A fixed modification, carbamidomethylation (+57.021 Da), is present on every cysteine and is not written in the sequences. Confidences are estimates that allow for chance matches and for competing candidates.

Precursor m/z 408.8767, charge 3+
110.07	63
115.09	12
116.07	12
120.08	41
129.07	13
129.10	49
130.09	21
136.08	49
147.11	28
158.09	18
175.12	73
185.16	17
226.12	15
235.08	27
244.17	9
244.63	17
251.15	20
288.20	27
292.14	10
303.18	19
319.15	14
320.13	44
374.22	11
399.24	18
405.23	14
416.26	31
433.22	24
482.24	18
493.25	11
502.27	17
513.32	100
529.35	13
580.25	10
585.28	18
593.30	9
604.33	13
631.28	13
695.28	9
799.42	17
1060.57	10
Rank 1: QAHLM(ox)DPQLR [fairly high, 90%]
Mods: oxidation on M5
Calculated mass: 1223.6081 Da
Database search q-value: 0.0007
Residues the ladder does not order: Q1-D6
Ion assignments:
ion	m/z
immonium H	110.07
y1-NH3	158.09
y1	175.12
internal PQ	226.12
internal HL	251.15
y2	288.20
b3-H2O	319.15
b3-NH3	320.13
y3-NH3	399.24
y3	416.26
b4-NH3	433.22
y4	513.32
b5-NH3	580.25
b6-NH3	695.28

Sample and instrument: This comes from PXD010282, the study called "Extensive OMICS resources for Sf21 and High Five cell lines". Organisms in this study: Spodoptera frugiperda and Trichoplusia ni. The sample: strain: Sf21; material: cells; extract: tryptic peptides, high pH reversed-phase prefractionated; method: MaxQuant Andromeda peak list, HCD FTMS. Protein digestion was performed with trypsin. Fragment peaks have been charge-reduced to 1+ wherever their charge could be determined.